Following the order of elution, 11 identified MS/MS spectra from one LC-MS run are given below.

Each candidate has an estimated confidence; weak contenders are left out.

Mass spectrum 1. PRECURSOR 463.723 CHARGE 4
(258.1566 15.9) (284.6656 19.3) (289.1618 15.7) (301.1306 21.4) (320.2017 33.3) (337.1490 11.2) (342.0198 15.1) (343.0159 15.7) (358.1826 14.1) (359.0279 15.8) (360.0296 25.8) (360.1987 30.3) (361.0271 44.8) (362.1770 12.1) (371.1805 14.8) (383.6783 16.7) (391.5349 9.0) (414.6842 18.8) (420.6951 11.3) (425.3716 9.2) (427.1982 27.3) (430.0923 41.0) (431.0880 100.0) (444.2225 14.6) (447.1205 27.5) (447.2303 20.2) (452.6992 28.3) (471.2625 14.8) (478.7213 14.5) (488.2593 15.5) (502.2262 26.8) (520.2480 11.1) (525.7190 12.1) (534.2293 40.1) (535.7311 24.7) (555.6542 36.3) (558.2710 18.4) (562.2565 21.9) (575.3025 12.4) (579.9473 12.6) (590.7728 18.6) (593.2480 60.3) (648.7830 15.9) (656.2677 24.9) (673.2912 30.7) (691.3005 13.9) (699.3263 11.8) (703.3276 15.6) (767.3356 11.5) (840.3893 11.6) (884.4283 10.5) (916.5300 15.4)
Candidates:
1. GGSRLPVDDANAHDGSQR - very high, 99%
Interpreted peaks:
ion	m/z
y4	447.2303
y5	562.2565
y6	699.3263
y10(2+)	535.7311
y11(2+)	593.2480
y13(2+)	691.3005
y16(3+)	579.9473
b4	358.1826
b5	471.2625
b6(2+)	284.6656
b14(2+)	703.3276

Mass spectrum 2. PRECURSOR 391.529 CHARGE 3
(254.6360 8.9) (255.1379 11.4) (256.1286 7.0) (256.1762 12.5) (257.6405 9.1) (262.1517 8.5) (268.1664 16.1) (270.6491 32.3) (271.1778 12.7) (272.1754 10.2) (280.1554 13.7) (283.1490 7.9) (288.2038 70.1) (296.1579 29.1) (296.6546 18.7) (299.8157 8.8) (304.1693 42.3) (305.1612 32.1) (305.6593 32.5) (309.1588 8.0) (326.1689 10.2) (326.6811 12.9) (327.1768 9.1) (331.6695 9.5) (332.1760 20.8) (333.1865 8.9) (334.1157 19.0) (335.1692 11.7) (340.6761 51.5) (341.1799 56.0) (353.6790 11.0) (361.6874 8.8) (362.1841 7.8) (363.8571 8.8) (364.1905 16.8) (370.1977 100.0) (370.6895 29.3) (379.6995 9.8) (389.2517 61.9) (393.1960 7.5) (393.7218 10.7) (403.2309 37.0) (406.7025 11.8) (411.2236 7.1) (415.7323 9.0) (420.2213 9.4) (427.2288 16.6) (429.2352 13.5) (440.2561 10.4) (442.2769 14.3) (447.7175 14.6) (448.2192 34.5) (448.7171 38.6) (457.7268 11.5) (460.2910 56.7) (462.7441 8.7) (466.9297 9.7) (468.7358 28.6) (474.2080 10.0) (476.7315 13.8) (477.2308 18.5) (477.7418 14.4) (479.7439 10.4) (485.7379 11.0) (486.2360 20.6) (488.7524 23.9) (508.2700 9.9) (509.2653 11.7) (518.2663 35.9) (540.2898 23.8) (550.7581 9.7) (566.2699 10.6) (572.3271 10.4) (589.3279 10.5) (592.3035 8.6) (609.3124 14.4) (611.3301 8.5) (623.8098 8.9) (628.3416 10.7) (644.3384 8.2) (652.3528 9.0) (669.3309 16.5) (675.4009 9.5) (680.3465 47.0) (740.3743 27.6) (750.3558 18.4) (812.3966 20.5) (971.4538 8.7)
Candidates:
1. M(ox)ATLAEHVER - high, 90%
Interpreted peaks:
ion	m/z
y3	403.2309
y4	540.2898
y4(2+)	270.6491
y5	669.3309
y5(2+)	335.1692
y6	740.3743
y6(2+)	370.6895
y7(2+)	427.2288
y5-H2O(2+)	326.1689
y6-H2O(2+)	361.6874
b3-CH4SO	256.1286
b5-H2O	486.2360
parent-CH4SO(3+)	370.1977
Apparently also in the isolation window: VRHDTAMTGEATLR [z=4] - b2 256.1762, y2 288.2038, y3 389.2517, y4 460.2910, y5 589.3279, b5 609.3124, b6 680.3465

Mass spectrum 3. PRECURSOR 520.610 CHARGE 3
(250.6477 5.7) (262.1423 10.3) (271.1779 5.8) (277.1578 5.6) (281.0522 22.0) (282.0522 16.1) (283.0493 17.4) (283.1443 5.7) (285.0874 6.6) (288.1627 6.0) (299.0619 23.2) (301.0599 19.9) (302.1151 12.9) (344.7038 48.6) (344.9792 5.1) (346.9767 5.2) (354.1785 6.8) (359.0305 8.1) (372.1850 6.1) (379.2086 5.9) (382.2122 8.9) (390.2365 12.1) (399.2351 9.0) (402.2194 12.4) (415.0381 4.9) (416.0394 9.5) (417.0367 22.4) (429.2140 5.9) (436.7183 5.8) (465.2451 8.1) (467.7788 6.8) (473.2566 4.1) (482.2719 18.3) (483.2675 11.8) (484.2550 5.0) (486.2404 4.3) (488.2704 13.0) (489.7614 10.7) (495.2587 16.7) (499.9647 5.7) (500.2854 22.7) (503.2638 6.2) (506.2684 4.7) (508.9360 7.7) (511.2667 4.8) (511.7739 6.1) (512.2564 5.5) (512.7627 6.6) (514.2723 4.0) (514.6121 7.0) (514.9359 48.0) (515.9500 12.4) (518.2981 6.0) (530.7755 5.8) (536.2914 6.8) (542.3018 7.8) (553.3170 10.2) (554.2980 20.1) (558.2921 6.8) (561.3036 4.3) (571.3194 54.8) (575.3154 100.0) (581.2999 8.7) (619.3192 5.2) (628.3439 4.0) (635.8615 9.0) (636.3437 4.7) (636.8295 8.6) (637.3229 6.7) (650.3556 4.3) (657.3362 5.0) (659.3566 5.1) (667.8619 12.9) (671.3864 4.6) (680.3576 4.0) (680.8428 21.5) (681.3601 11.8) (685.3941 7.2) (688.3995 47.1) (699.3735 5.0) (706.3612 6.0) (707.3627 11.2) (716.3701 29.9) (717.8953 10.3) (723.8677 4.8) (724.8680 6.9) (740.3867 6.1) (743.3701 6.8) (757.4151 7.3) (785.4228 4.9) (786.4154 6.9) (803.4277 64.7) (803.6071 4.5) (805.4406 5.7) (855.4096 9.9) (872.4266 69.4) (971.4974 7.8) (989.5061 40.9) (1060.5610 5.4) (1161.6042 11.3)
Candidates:
1. KAAQTAWDLGQKDK - very high, 99%
Interpreted peaks:
ion	m/z
y2	262.1423
y3	390.2365
y4	518.2981
y5	575.3154
y5(2+)	288.1627
y6	688.3995
y6(2+)	344.7038
y7	803.4277
y7(2+)	402.2194
y8	989.5061
y8(2+)	495.2587
y9	1060.5610
y9(2+)	530.7755
y10	1161.6042
y10(2+)	581.2999
y12(2+)	680.8428
y13(2+)	716.3701
b3	271.1779
b4	399.2351
b5	500.2854
b5(2+)	250.6477
b6	571.3194
b7(2+)	379.2086
b8	872.4266
b8(2+)	436.7183
b13(2+)	707.3627
y5-NH3	558.2921
y7-H2O	785.4228
y8-H2O	971.4974
b4-NH3	382.2122
b5-H2O	482.2719
b6-H2O	553.3170
b6-NH3	554.2980
b6-H2O(2+)	277.1578
b7-NH3	740.3867
b8-NH3	855.4096
b9-H2O(2+)	484.2550
b10-H2O(2+)	512.7627
parent-H2O(3+)	514.6121
parent-NH3(3+)	514.9359
WD internal	302.1151
GQKD internal	429.2140
AWDL internal	486.2404

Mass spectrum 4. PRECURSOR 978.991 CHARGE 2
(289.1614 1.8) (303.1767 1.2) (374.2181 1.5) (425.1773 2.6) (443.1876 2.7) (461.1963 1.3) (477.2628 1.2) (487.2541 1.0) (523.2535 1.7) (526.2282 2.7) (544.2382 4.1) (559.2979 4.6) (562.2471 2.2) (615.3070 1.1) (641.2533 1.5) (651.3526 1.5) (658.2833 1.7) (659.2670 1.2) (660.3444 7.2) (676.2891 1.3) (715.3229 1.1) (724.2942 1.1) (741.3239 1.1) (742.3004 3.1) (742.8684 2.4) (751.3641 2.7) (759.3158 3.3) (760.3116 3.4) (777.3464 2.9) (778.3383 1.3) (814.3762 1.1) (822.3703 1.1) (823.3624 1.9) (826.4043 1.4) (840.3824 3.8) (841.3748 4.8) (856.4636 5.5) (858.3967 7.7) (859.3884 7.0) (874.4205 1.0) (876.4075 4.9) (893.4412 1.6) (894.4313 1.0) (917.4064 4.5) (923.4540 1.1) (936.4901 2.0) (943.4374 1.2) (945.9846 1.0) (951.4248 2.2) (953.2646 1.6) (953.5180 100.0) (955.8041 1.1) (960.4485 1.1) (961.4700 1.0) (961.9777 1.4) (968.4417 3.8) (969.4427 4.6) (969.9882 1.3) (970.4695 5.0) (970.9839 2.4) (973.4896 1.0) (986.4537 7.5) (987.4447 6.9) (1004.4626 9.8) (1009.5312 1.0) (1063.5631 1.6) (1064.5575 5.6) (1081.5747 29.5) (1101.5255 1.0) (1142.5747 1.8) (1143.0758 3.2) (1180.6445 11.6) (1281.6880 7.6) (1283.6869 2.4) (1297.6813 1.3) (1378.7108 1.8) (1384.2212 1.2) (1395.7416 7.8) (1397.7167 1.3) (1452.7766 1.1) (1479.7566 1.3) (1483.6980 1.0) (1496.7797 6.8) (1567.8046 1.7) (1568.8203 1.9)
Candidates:
1. GSGSTATNTVQPPVTGGAAQR - very high, 99%
Interpreted peaks:
ion	m/z
y2	303.1767
y3	374.2181
y6	559.2979
y7	660.3444
y9	856.4636
y10	953.5180
y10(2+)	477.2628
y11	1081.5747
y12	1180.6445
y13	1281.6880
y14	1395.7416
y15	1496.7797
y16	1567.8046
b6	461.1963
b7	562.2471
b8	676.2891
b9	777.3464
b10	876.4075
b11	1004.4626
b12	1101.5255
y10-NH3	936.4901
y11-H2O	1063.5631
y11-NH3	1064.5575
y14-NH3	1378.7108
y15-NH3	1479.7566
b6-H2O	443.1876
b7-H2O	544.2382
b8-H2O	658.2833
b8-NH3	659.2670
b9-H2O	759.3158
b9-NH3	760.3116
b10-H2O	858.3967
b10-NH3	859.3884
b11-H2O	986.4537
b11-NH3	987.4447
parent-H2O(2+)	969.9882
parent-NH3(2+)	970.4695
y16 13C	1568.8203

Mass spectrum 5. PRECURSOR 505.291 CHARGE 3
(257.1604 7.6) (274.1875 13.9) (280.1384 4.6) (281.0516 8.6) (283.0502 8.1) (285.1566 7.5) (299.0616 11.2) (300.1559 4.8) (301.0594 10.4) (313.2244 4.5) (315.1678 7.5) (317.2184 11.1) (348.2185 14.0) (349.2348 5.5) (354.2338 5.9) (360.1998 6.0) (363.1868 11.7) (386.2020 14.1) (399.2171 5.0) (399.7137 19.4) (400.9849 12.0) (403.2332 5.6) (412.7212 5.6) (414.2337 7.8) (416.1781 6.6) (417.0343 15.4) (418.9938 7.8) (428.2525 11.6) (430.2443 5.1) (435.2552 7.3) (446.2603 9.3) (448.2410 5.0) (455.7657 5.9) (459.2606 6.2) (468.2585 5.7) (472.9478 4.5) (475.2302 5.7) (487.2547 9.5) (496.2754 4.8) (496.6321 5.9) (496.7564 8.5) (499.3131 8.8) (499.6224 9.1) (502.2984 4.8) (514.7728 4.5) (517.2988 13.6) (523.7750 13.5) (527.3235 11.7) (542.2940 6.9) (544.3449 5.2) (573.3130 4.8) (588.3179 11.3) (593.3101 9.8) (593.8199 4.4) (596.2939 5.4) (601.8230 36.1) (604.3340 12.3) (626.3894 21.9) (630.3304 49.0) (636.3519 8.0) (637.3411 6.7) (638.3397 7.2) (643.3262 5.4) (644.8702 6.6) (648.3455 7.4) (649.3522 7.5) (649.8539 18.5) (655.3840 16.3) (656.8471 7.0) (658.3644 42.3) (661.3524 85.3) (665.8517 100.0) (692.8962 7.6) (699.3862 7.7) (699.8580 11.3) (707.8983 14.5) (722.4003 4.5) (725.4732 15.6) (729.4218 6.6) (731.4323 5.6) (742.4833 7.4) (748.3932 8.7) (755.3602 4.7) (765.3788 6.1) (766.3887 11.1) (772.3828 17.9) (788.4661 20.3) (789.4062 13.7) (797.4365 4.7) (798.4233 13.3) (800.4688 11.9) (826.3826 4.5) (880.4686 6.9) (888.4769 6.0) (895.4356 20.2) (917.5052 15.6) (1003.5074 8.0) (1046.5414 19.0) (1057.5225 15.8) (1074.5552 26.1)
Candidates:
1. VVIKADVQGSAEAVK - very high, 99%
Interpreted peaks:
ion	m/z
y3	317.2184
y4	446.2603
y5	517.2988
y6	604.3340
y7	661.3524
y8	789.4062
y9	888.4769
y10	1003.5074
y11	1074.5552
y12(2+)	601.8230
y13(2+)	658.3644
y14(2+)	707.8983
b6	626.3894
b9(2+)	455.7657
y4-H2O	428.2525
y8-NH3	772.3828
y8-H2O(2+)	386.2020
y11-NH3	1057.5225
y12-NH3(2+)	593.3101
y13-H2O(2+)	649.3522
y13-NH3(2+)	649.8539
y14-NH3(2+)	699.3862
parent-NH3(3+)	499.6224
VQG internal	285.1566
EAV internal	300.1559
IKA internal	313.2244
KAD internal	315.1678
KADV internal	414.2337
Apparently also in the isolation window: ALAGGVEEGTKVEVR [z=3] - y2 274.1875, y3 403.2332, y4 502.2984, y7 788.4661, y8 917.5052, y9 1046.5414

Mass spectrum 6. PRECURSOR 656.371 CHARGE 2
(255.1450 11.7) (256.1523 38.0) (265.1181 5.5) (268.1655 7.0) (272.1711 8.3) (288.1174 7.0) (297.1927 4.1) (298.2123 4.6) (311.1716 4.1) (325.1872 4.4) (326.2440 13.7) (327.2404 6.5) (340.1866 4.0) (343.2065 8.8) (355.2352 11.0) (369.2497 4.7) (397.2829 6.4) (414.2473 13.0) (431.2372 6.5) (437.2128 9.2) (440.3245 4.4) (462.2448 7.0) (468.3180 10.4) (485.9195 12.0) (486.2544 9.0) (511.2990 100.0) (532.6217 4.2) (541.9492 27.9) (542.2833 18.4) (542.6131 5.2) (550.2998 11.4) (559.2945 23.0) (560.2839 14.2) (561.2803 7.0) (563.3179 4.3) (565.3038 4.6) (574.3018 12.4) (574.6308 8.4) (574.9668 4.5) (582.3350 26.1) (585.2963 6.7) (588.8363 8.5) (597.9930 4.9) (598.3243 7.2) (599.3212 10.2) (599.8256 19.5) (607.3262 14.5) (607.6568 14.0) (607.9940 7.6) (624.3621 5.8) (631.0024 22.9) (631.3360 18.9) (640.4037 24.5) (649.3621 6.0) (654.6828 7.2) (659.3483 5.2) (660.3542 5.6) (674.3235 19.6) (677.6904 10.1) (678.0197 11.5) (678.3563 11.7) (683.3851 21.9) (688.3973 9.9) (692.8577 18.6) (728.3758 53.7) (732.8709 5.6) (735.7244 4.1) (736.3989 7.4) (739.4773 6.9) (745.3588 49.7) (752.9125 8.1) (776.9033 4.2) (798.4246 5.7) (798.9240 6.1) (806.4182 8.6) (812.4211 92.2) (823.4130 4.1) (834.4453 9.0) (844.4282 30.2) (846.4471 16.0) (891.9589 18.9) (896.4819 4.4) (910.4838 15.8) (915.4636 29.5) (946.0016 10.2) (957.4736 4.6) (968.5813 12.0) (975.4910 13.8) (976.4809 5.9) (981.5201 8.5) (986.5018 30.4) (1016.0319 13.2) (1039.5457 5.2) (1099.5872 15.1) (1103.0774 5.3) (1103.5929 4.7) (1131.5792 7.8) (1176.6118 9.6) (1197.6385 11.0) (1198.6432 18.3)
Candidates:
1. VLLAAVADGAGAQR - very high, 99%
Interpreted peaks:
ion	m/z
y4	431.2372
y6	559.2945
y7	674.3235
y8	745.3588
y9	844.4282
y10	915.4636
y11	986.5018
y12	1099.5872
y12(2+)	550.2998
b3	326.2440
b4	397.2829
b5	468.3180
y13-NH3(2+)	598.3243
a5	440.3245
Apparently also in the isolation window: RGQGPETTIVHHAAPAPVAASVGVEYTAPAAPR [z=5] - y2 272.1711, y3 343.2065, y4 414.2473, y5 511.2990, y6 582.3350, y7 683.3851, y8 846.4471, y9 975.4910, y11 1131.5792, b11 1176.6118

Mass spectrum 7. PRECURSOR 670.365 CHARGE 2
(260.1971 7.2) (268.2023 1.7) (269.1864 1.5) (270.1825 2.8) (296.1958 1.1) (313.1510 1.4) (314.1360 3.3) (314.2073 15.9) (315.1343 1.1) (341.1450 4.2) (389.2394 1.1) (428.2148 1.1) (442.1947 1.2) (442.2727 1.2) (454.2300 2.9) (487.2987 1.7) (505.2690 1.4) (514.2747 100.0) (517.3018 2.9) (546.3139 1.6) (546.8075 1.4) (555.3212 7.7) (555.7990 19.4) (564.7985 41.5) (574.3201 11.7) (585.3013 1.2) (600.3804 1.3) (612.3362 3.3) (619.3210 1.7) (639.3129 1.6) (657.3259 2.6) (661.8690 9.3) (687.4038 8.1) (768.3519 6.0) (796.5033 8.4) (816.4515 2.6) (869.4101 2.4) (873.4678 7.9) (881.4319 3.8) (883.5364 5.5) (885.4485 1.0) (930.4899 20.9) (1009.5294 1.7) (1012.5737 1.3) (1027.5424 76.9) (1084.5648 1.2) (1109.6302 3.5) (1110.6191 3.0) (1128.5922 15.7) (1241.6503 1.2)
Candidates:
1. ETPESPVIALQR - high, 90%
Interpreted peaks:
ion	m/z
y4	487.2987
y5	600.3804
y7	796.5033
y8	883.5364
y8(2+)	442.2727
y9	1012.5737
y10	1109.6302
y10(2+)	555.3212
y10-H2O(2+)	546.3139
y10-NH3(2+)	546.8075

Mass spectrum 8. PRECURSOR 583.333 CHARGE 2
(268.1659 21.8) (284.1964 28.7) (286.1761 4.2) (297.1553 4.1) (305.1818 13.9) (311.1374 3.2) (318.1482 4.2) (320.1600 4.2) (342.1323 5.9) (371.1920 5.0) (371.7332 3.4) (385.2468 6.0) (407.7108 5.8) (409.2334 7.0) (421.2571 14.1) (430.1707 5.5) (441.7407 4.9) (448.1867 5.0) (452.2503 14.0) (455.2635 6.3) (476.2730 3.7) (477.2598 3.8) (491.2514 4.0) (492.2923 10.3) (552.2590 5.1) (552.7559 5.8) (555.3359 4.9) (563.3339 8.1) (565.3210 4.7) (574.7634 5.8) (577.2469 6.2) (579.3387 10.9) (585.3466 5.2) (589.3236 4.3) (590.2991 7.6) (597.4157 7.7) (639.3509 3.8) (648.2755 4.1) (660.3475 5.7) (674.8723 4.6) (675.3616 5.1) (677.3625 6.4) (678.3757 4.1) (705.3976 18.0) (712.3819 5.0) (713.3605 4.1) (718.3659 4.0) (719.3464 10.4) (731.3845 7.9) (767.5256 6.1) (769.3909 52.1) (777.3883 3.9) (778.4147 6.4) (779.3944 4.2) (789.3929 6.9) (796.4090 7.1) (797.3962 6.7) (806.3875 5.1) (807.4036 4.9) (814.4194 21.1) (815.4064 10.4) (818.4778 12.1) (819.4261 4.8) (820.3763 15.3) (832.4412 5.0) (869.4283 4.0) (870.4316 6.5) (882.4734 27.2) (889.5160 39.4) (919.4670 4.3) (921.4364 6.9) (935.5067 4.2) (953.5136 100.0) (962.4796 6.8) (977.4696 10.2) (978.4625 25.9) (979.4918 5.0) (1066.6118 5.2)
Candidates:
1. VIALGM(ox)LFTGK - very high, 99%
Interpreted peaks:
ion	m/z
y3	305.1818
y4	452.2503
y7	769.3909
y8	882.4734
y8(2+)	441.7407
y9	953.5136
y9(2+)	477.2598
b3	284.1964
y7-CH4SO	705.3976
y8-CH4SO	818.4778
y9-CH4SO	889.5160
y9-H2O	935.5067
LGM(ox) internal	318.1482

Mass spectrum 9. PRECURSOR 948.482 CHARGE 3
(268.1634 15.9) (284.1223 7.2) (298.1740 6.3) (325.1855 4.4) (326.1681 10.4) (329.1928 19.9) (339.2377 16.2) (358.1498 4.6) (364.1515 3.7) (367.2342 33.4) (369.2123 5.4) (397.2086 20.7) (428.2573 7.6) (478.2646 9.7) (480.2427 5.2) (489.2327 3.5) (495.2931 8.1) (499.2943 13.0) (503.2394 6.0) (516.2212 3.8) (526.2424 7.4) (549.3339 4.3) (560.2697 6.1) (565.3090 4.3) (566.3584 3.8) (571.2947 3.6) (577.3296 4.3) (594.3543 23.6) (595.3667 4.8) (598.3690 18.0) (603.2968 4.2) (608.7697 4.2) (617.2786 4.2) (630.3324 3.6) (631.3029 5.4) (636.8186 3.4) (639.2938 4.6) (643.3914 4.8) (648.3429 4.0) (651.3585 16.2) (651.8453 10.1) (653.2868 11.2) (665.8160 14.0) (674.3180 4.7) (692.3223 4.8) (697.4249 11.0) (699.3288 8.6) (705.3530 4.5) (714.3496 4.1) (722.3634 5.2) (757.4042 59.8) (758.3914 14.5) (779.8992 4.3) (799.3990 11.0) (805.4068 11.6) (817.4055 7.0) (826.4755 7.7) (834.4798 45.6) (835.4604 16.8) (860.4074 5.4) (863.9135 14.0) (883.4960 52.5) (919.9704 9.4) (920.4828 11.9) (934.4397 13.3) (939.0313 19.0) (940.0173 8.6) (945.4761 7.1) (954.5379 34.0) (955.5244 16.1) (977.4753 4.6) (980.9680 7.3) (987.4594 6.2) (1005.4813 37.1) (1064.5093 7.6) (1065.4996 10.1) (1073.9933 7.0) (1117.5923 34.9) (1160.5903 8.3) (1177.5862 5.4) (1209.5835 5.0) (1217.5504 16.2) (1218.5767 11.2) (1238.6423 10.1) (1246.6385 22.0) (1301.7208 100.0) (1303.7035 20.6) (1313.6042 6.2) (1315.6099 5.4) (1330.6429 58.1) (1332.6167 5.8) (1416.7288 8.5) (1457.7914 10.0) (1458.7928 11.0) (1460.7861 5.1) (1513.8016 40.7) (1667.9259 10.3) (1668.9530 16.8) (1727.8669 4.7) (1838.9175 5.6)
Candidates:
1. GHYPAPPDVAPDIPGLEYAGEVVAVGPR - very high, 99%
Interpreted peaks:
ion	m/z
y3	329.1928
y4	428.2573
y5	499.2943
y6	598.3690
y7	697.4249
y8	826.4755
y9	883.4960
y10	954.5379
y11	1117.5923
y12	1246.6385
y14	1416.7288
y15	1513.8016
y15(2+)	757.4042
y18(2+)	919.9704
b3	358.1498
b5	526.2424
b9	934.4397
b10	1005.4813
b10(2+)	503.2394
b12	1217.5504
b13	1330.6429
b13(2+)	665.8160
b14(2+)	714.3496
b16(2+)	799.3990
b17(2+)	863.9135
b19(2+)	980.9680
b21(2+)	1073.9933
b10-H2O	987.4594
b14-H2O(2+)	705.3530
a10	977.4753
VAP internal	268.1634
APD internal	284.1223
AVGP internal	325.1855
PDI internal	326.1681
EYA internal	364.1515
APDI internal	397.2086
PPDVA internal	480.2427
PGLEY internal	560.2697
PGLEYA internal	631.3029

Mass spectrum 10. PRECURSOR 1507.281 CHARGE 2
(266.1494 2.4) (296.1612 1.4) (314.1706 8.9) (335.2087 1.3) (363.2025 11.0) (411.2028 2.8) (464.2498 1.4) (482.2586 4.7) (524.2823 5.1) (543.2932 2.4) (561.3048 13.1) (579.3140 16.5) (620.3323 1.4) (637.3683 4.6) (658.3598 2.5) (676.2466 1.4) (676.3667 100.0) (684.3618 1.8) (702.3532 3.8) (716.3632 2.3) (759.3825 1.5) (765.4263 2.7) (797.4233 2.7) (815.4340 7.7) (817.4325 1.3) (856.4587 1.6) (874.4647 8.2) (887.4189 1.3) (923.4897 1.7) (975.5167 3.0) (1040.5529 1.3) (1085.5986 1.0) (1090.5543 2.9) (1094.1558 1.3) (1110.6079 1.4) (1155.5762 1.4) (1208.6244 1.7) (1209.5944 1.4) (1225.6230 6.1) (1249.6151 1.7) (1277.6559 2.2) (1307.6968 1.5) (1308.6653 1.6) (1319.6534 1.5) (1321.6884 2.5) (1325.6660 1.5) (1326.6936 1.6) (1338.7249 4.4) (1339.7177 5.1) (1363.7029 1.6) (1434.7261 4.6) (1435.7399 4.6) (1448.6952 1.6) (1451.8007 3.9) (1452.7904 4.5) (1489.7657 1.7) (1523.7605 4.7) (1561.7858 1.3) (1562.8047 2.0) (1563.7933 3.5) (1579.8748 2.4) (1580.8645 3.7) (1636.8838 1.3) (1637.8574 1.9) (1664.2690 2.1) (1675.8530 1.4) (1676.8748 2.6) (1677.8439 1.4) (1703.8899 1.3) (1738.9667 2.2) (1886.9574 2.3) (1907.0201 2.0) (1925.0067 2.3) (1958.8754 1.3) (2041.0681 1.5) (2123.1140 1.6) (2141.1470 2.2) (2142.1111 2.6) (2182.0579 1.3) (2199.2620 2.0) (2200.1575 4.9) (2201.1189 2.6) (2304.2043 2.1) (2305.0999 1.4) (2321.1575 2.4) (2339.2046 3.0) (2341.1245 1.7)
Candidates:
1. VLGMATELPQNAIIQGTSVDTPTPPPAPTP - very high, 99%
Interpreted peaks:
ion	m/z
y3	314.1706
y5	482.2586
y6	579.3140
y7	676.3667
y9	874.4647
y10	975.5167
y11	1090.5543
y15	1434.7261
y17	1675.8530
b7	702.3532
b8	815.4340
b10	1040.5529
b12	1225.6230
b13	1338.7249
b14	1451.8007
b15	1579.8748
b16	1636.8838
y3-H2O	296.1612
y5-H2O	464.2498
y6-H2O	561.3048
y7-H2O	658.3598
y9-H2O	856.4587
b8-H2O	797.4233
b13-NH3	1321.6884
b15-NH3	1562.8047
b19-NH3	1907.0201
b23-NH3	2321.1575
PPA internal	266.1494
PPPA internal	363.2025
PQNA internal	411.2028
PQNAI internal	524.2823
PQNAII internal	637.3683
b13 13C	1339.7177
y15 13C	1435.7399
b15 13C	1580.8645

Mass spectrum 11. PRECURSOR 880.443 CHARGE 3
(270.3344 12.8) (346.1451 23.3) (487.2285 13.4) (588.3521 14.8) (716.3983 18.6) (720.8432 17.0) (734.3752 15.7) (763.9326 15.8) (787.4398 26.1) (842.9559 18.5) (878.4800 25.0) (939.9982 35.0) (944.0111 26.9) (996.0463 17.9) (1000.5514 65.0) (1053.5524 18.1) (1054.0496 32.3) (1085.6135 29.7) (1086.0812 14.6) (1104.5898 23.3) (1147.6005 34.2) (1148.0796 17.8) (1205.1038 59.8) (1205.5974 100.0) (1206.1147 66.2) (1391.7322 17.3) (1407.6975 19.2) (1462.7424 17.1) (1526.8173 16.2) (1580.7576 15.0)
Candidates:
1. MVDSTDLAQVLHEANDIAQSVVQR - high, 90%
Interpreted peaks:
ion	m/z
y5	588.3521
y6	716.3983
y7	787.4398
y18(2+)	996.0463
y19(2+)	1053.5524
y21(2+)	1147.6005
y22(2+)	1205.1038
b3	346.1451
y19(2+) 13C	1054.0496
y22(2+) 13C	1205.5974

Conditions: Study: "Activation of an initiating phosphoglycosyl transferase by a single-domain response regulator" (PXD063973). The sample originates from Myxococcus xanthus DK 1622. Cells grown exponentially in 1% CTT broth; whole-cell SLS lysis, trypsin digest and DIA, or biotin labelling, streptavidin pull-down and on-bead digest with DDA; nanoLC C18, Orbitrap Exploris 480, HCD. Experimental condition: strain: DK1622 background; material: cells. Cleavage enzyme: trypsin. Instrument: Orbitrap Exploris 480 (fragmentation by HCD).